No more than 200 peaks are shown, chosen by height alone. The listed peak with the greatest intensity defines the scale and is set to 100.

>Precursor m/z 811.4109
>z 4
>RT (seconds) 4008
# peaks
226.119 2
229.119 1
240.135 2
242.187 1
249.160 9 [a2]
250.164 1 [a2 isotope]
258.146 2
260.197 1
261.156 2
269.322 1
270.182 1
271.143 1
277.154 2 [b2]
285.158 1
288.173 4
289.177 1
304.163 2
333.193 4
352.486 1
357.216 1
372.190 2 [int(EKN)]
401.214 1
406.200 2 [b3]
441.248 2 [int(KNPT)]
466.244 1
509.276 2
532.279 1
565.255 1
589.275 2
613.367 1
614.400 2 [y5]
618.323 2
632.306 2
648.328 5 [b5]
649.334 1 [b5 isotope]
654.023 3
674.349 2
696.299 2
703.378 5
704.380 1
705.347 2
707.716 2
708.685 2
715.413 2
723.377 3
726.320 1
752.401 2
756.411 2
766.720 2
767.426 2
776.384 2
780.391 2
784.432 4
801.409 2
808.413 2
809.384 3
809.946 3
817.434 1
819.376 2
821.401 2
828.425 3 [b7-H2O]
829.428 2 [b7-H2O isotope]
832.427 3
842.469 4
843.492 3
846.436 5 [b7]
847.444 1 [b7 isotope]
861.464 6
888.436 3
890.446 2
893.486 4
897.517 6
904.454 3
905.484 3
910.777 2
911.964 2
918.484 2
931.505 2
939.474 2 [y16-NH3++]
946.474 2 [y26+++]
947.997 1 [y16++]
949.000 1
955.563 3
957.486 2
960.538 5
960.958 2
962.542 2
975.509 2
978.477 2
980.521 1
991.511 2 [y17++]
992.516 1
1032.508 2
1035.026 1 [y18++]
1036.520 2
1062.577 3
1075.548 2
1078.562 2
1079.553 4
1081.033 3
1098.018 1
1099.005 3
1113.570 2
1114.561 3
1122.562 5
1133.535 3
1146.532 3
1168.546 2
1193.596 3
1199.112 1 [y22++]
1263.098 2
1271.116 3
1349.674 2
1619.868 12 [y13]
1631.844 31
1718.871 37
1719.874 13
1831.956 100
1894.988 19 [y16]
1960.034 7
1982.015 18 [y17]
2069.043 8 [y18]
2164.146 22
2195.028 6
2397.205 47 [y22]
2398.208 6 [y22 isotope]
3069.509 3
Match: YIEKNPTPGSSSSSSTSYEDRLIELINVR
Match confidence: 90%
Mods: none
Precursor error: +1.3 ppm
Matched intensity: 26%
Bonds covered: 9 of 28
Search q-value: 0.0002
Taxon: Candida albicans
Stretches of unproven order: Y1-I2, K4-N5, P6-T7, P8-S11, S14-T16, S17-E24, L25-R29

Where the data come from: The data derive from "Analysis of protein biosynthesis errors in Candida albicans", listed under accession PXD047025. Sample organism: Candida albicans. Sample details: strain: T0; genotype: wild type; material: cells; medium: YPD; time: exponential phase (OD 1.0-1.5). Protease for the digest: trypsin. Mass spectrometer used: Q Exactive.